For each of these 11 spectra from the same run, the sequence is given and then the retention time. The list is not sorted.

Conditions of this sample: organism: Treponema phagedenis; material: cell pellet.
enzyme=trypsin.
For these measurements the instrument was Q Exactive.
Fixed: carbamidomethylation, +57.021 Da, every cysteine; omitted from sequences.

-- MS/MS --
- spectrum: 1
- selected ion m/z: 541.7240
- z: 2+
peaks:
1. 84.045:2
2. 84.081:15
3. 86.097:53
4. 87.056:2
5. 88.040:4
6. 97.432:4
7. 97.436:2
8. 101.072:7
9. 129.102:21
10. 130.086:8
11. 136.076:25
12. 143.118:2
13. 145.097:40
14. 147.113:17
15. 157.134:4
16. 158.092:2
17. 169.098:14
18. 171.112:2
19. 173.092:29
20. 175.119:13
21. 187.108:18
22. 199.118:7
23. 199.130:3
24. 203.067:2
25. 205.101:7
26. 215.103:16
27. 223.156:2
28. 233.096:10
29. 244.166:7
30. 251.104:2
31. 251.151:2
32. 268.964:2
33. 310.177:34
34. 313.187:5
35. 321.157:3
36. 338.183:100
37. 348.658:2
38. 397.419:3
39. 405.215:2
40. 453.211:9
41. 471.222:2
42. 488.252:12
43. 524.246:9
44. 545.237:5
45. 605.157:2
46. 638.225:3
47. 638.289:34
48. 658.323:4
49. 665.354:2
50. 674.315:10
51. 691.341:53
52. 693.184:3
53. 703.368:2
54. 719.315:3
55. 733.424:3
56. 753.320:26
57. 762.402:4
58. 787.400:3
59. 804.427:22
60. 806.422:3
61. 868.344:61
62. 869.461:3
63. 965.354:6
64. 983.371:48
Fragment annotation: [(175.119, "y1"), (338.183, "y2"), (453.211, "y3"), (524.246, "y4"), (638.289, "y5"), (753.320, "y6"), (868.344, "y7"), (983.371, "y8"), (215.103, "b2"), (158.092, "y1-17"), (321.157, "y2-17"), (965.354, "y8-18"), (187.108, "a2"), (87.056, "immonium N"), (88.040, "immonium D"), (136.076, "immonium Y")]
Top hit: VDDDNADYR (prob. 0.99)
Elution time: 21.1 minutes

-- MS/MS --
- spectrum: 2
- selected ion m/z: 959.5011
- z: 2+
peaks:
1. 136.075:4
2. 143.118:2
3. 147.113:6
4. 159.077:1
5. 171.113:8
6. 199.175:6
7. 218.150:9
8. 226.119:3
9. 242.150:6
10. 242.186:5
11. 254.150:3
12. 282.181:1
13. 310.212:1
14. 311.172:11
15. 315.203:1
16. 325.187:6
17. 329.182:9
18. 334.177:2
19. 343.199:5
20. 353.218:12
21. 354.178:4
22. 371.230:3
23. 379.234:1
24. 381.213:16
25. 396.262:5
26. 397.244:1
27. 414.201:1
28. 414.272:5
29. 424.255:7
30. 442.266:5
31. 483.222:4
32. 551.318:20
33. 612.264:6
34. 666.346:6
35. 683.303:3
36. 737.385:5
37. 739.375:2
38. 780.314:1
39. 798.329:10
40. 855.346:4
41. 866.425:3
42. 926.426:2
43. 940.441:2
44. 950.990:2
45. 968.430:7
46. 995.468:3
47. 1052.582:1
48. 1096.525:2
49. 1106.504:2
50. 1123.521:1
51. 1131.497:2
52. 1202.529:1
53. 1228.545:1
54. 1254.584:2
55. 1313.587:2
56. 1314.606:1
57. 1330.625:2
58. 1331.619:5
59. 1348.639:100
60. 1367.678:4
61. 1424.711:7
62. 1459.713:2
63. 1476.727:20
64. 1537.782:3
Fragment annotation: [(147.113, "y1"), (218.150, "y2"), (381.213, "y3"), (551.318, "y5"), (666.346, "y6"), (737.385, "y7"), (866.425, "y8"), (995.468, "y9"), (1123.521, "y10"), (1348.639, "y12"), (1476.727, "y13"), (171.113, "b2"), (242.150, "b3"), (329.182, "b4"), (442.266, "b5"), (1052.582, "b10"), (1367.678, "b13"), (1424.711, "b14"), (1537.782, "b15"), (1106.504, "y10-17"), (1330.625, "y12-18"), (1331.619, "y12-17"), (1459.713, "y13-17"), (311.172, "b4-18"), (424.255, "b5-18"), (143.118, "a2"), (414.272, "a5"), (950.990, "p-17^2+"), (159.077, "internal-AS"), (226.119, "internal-PQ"), (242.186, "internal-LK"), (334.177, "internal-GIY"), (343.199, "internal-AASL"), (354.178, "internal-PQQ"), (483.222, "internal-PQQE"), (612.264, "internal-PQQEE"), (683.303, "internal-PQQEEA"), (136.075, "immonium Y")]
Top hit: VAASLKPQQEEADGIYAK (prob. 0.99)
Elution time: 34.2 minutes

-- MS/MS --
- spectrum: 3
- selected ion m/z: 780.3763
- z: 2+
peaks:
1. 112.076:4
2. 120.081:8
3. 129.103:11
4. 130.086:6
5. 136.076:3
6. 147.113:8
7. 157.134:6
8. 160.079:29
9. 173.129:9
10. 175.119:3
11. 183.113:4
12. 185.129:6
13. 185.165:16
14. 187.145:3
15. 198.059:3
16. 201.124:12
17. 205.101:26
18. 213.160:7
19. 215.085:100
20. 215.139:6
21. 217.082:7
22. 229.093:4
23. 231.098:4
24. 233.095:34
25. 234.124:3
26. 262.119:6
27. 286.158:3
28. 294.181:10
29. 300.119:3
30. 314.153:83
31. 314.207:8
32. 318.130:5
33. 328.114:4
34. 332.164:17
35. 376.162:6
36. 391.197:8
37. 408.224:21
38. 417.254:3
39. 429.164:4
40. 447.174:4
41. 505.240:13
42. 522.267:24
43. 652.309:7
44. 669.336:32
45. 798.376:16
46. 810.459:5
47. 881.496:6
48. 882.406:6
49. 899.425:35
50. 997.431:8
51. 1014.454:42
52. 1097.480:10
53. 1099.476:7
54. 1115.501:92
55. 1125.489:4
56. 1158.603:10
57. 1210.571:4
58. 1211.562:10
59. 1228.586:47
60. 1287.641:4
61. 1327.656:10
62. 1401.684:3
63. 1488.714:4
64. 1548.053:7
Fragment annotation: [(147.113, "y1"), (294.181, "y2"), (408.224, "y3"), (522.267, "y4"), (669.336, "y5"), (798.376, "y6"), (899.425, "y7"), (1014.454, "y8"), (1115.501, "y9"), (1228.586, "y10"), (1327.656, "y11"), (233.095, "b2"), (332.164, "b3"), (129.103, "y1-18"), (130.086, "y1-17"), (391.197, "y3-17"), (505.240, "y4-17"), (652.309, "y5-17"), (882.406, "y7-17"), (997.431, "y8-17"), (1210.571, "y10-18"), (1211.562, "y10-17"), (215.085, "b2-18"), (314.153, "b3-18"), (205.101, "a2"), (173.129, "internal-TV-28"), (183.113, "internal-TV-18"), (185.165, "internal-VL-28"), (187.145, "internal-LT-28"), (201.124, "internal-TV"), (213.160, "internal-VL"), (215.139, "internal-LT"), (217.082, "internal-TD"), (229.093, "internal-NN"), (231.098, "internal-TE"), (234.124, "internal-FN-28"), (262.119, "internal-FN"), (300.119, "internal-TDT-18"), (314.207, "internal-TVL"), (318.130, "internal-TDT"), (376.162, "internal-FNN"), (447.174, "internal-TDTE"), (120.081, "immonium F")]
Top hit: MTVLTDTEFNNFK (prob. 0.99)
Elution time: 56.8 minutes

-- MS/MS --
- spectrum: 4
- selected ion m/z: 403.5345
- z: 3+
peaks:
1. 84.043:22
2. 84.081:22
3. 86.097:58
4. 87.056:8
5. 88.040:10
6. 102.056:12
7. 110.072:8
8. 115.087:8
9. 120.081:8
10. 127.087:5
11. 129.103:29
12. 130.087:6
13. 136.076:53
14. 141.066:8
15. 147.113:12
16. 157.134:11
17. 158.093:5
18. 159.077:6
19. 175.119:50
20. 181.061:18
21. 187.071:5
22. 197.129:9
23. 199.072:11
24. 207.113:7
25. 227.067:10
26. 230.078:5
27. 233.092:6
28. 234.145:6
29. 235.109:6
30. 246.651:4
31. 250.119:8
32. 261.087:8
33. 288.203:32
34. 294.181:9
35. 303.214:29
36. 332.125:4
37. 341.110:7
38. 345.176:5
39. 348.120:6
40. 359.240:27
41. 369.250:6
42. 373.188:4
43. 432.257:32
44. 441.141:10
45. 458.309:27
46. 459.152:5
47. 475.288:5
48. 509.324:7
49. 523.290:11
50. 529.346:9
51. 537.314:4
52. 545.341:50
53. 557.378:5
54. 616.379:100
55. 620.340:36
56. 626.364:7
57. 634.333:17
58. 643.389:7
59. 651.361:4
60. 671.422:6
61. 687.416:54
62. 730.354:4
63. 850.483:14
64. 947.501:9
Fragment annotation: [(175.119, "y1"), (303.214, "y2"), (432.257, "y3"), (545.341, "y4"), (616.379, "y5"), (687.416, "y6"), (850.483, "y7"), (158.093, "y1-17"), (947.501, "y8-17"), (227.067, "b2-18"), (341.110, "b3-18"), (102.056, "a1"), (207.113, "internal-YA-28"), (230.078, "internal-DN"), (235.109, "internal-YA"), (84.043, "immonium E-18"), (84.081, "immonium K-17"), (86.097, "immonium L/I"), (87.056, "immonium N"), (88.040, "immonium D"), (136.076, "immonium Y")]
Top hit: EDNYAALEKR (prob. 0.99)
Probably mixed in: KTHGINVVAIR, 3+, precursor 403.25. Ions: y2 288.203, y3 359.240, y4 458.309, b5 537.314, y5 557.378, b6 651.361, y6 671.422
Elution time: 26.8 minutes

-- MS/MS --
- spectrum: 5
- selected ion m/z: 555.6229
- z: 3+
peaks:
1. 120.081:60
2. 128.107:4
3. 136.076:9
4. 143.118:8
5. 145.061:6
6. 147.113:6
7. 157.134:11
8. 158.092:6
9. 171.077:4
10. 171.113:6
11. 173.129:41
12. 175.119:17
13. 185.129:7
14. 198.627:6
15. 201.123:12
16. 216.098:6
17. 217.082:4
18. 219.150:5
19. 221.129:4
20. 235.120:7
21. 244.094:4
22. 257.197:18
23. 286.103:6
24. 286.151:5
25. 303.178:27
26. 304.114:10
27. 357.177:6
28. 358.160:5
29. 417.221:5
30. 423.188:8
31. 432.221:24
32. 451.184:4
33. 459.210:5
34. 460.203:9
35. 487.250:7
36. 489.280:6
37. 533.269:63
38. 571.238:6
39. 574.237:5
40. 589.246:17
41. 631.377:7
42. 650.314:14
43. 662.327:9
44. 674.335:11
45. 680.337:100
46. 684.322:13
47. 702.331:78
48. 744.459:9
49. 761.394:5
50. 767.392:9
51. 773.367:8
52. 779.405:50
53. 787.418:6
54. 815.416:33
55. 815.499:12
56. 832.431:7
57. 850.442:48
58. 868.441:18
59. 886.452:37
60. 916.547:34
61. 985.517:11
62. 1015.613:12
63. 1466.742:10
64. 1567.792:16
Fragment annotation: [(175.119, "y1"), (303.178, "y3"), (432.221, "y4"), (533.269, "y5"), (680.337, "y6"), (779.405, "y7"), (850.442, "y8"), (460.203, "b4"), (589.246, "b5"), (702.331, "b6"), (815.416, "b7"), (886.452, "b8"), (985.517, "b9"), (158.092, "y1-17"), (286.151, "y3-17"), (662.327, "y6-18"), (761.394, "y7-18"), (832.431, "y8-18"), (571.238, "b5-18"), (684.322, "b6-18"), (868.441, "b8-18"), (674.335, "a6"), (787.418, "a7"), (143.118, "internal-AV-28"), (157.134, "internal-IA-28"), (171.113, "internal-AV"), (185.129, "internal-IA"), (217.082, "internal-DT"), (358.160, "internal-DEL"), (459.210, "internal-TDEL"), (120.081, "immonium F")]
Top hit: KDTDELIAVFTEGAR (prob. 0.99)
Elution time: 60.8 minutes

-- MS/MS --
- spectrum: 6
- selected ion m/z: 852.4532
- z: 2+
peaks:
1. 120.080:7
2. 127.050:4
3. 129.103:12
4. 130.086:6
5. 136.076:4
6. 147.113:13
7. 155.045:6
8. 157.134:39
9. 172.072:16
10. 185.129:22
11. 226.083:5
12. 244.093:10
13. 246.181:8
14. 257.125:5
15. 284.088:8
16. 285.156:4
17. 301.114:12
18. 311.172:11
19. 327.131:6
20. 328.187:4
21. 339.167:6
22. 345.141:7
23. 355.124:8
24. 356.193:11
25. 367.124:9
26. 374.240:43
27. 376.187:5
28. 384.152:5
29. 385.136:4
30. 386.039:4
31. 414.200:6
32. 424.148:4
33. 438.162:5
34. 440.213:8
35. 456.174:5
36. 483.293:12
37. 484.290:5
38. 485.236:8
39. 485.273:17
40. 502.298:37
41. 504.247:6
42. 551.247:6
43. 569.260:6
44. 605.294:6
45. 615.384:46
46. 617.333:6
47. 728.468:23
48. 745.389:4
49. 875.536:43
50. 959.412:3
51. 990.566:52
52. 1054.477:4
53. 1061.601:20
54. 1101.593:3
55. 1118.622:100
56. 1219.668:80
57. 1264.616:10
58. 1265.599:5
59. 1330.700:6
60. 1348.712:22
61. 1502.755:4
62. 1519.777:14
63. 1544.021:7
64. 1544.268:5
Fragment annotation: [(147.113, "y1"), (246.181, "y2"), (374.240, "y4"), (502.298, "y5"), (615.384, "y6"), (728.468, "y7"), (875.536, "y8"), (990.566, "y9"), (1061.601, "y10"), (1118.622, "y11"), (1219.668, "y12"), (1348.712, "y13"), (1519.777, "y15"), (185.129, "b2"), (356.193, "b4"), (485.236, "b5"), (129.103, "y1-18"), (130.086, "y1-17"), (485.273, "y5-17"), (1101.593, "y11-17"), (1330.700, "y13-18"), (1502.755, "y15-17"), (339.167, "b4-17"), (569.260, "b6-17"), (959.412, "b10-17"), (157.134, "a2"), (172.072, "internal-GN"), (226.083, "internal-NE-18"), (244.093, "internal-NE"), (257.125, "internal-QGA"), (285.156, "internal-LGN"), (301.114, "internal-GNE"), (327.131, "internal-NET-18"), (345.141, "internal-NET"), (376.187, "internal-DFL"), (414.200, "internal-LGNE"), (120.080, "immonium F")]
Top hit: ALGNETGADFLLQGAVK (prob. 0.99)
Elution time: 60.3 minutes

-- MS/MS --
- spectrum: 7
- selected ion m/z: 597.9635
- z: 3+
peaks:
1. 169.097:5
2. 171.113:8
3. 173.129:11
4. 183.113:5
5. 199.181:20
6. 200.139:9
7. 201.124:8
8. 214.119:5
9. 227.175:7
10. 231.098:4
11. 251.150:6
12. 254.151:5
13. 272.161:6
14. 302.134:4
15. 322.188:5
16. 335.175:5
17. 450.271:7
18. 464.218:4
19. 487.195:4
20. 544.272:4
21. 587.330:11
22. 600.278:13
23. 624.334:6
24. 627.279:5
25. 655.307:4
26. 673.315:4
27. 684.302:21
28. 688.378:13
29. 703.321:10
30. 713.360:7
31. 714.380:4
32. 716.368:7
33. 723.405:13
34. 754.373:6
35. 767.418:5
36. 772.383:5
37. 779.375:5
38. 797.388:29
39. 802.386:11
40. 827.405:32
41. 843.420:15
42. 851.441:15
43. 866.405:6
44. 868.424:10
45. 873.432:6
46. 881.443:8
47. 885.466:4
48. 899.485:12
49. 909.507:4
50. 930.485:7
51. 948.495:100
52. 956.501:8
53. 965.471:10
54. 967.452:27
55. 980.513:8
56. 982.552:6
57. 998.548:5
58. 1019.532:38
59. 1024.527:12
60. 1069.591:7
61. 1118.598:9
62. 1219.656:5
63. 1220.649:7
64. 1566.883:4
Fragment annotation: [(335.175, "y3"), (464.218, "y4"), (627.279, "y5"), (684.302, "y6"), (797.388, "y7"), (868.424, "y8"), (965.471, "y9"), (251.150, "b2"), (322.188, "b3"), (600.278, "b5"), (713.360, "b6"), (827.405, "b7"), (779.375, "y7-18"), (487.195, "internal-HAYD")]
Top hit: IHAYDLNPALGYEGMK (prob. 0.99)
Probably mixed in: TEAVAVTVAPYTHGFVK, 3+, precursor 597.32. Ions: b2 231.098, b3 302.134, y4 450.271, y5 587.330, y6 688.378, y7 851.441, y8 948.495, y9 1019.532, y10 1118.598
Elution time: 50.4 minutes

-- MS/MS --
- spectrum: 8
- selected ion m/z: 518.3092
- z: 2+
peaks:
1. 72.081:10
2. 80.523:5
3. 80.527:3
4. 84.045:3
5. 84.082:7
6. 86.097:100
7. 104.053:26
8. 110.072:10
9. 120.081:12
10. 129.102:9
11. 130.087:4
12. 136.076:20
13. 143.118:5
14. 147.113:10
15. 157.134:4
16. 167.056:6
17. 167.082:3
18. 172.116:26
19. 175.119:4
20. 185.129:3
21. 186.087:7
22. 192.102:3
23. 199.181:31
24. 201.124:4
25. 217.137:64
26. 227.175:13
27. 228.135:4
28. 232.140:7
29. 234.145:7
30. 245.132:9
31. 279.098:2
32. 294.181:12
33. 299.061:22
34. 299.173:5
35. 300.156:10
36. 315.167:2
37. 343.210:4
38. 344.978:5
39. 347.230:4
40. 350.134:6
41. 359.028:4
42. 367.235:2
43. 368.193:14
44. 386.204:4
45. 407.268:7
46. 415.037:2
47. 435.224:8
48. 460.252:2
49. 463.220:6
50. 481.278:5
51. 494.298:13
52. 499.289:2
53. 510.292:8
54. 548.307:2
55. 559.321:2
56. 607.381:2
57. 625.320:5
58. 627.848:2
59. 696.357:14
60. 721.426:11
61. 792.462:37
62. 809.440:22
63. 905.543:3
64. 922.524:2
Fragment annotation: [(147.113, "y1"), (234.145, "y2"), (347.230, "y3"), (510.292, "y4"), (625.320, "y5"), (696.357, "y6"), (809.440, "y7"), (922.524, "y8"), (227.175, "b2"), (129.102, "y1-18"), (130.087, "y1-17"), (199.181, "a2"), (300.156, "internal-LAD"), (350.134, "internal-ADY"), (463.220, "internal-LADY"), (84.082, "immonium K-17"), (86.097, "immonium L/I"), (136.076, "immonium Y")]
Top hit: LLLADYISK (prob. 0.99)
Probably mixed in: MIANISLFK, 2+, precursor 518.80. Ions: b2 245.132, y2 294.181, y3 407.268, y4 494.298, y5 607.381, y6 721.426, y7 792.462, y8 905.543
Elution time: 57.4 minutes

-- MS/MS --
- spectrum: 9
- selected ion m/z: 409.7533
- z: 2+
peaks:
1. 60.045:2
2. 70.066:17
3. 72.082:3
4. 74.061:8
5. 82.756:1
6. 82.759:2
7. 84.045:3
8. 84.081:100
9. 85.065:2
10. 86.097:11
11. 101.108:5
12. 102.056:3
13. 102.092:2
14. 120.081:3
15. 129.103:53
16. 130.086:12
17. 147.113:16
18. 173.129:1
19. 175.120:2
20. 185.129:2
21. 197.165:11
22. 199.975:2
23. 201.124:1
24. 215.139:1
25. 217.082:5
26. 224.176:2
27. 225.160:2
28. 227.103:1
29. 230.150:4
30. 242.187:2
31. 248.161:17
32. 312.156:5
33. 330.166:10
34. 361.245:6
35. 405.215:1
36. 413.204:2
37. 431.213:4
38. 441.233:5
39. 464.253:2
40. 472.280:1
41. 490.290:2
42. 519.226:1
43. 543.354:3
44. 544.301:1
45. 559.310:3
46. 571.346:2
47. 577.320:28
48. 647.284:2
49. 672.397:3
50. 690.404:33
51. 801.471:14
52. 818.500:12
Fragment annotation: [(147.113, "y1"), (248.161, "y2"), (361.245, "y3"), (490.290, "y4"), (577.320, "y5"), (690.404, "y6"), (242.187, "b2"), (571.346, "b5"), (672.397, "b6"), (129.103, "y1-18"), (130.086, "y1-17"), (230.150, "y2-18"), (472.280, "y4-18"), (559.310, "y5-18"), (224.176, "b2-18"), (225.160, "b2-17"), (441.233, "b4-17"), (101.108, "a1"), (543.354, "a5"), (818.500, "p"), (312.156, "internal-LSE-18"), (330.166, "internal-LSE"), (431.213, "internal-SELT"), (60.045, "immonium S"), (74.061, "immonium T"), (84.045, "immonium E-18"), (84.081, "immonium K-17"), (86.097, "immonium L/I"), (102.056, "immonium E")]
Top hit: KLSELTK (prob. 0.99)
Elution time: 18.7 minutes

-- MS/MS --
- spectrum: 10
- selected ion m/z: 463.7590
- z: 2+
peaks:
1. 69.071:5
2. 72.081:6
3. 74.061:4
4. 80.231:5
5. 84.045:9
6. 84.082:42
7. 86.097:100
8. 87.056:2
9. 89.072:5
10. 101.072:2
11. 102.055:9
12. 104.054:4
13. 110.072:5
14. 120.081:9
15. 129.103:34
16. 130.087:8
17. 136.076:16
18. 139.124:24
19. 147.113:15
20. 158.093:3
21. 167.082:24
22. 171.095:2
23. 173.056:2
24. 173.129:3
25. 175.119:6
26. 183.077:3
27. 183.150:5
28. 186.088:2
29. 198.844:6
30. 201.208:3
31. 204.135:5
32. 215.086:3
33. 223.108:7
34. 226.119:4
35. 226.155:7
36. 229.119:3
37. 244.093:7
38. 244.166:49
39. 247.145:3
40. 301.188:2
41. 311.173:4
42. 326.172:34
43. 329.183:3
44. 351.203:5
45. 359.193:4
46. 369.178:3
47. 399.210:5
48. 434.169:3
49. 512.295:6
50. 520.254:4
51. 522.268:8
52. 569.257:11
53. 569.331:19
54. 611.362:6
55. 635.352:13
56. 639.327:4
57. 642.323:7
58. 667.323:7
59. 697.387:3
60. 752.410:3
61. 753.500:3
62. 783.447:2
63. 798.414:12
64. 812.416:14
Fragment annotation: [(175.119, "y1"), (522.268, "y4"), (635.352, "y5"), (798.414, "y6"), (158.093, "y1-17"), (84.045, "immonium E-18"), (84.082, "immonium K-17"), (86.097, "immonium L/I"), (102.055, "immonium E"), (120.081, "immonium F"), (136.076, "immonium Y")]
Top hit: KYIFAER (prob. 0.95)
Elution time: 29.4 minutes

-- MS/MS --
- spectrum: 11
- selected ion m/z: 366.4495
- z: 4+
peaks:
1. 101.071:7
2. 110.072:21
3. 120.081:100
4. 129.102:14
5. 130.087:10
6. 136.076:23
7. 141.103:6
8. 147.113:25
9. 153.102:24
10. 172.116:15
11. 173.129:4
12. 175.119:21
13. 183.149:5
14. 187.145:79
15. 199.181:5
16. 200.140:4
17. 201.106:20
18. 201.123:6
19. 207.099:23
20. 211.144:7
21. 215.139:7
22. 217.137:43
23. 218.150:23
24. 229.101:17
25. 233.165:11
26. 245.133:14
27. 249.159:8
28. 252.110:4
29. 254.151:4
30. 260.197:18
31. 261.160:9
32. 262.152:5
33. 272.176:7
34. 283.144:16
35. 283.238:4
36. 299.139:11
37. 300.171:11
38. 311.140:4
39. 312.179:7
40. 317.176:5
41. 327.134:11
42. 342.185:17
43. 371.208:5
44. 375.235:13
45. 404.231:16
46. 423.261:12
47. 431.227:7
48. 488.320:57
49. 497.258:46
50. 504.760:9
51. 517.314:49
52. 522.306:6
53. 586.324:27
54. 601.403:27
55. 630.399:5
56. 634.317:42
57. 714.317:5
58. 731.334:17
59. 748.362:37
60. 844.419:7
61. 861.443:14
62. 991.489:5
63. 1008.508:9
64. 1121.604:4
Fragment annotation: [(175.119, "y1"), (312.179, "y2"), (497.258, "y4"), (634.317, "y5"), (748.362, "y6"), (861.443, "y7"), (431.227, "y7^2+"), (1008.508, "y8"), (504.760, "y8^2+"), (1121.604, "y9"), (211.144, "b2"), (342.185, "b3"), (731.334, "y6-17"), (844.419, "y7-17"), (991.489, "y8-17"), (183.149, "a2"), (101.071, "immonium Q"), (110.072, "immonium H"), (120.081, "immonium F")]
Top hit: IPMIFLNHGQHR (prob. 0.99)
Elution time: 40.6 minutes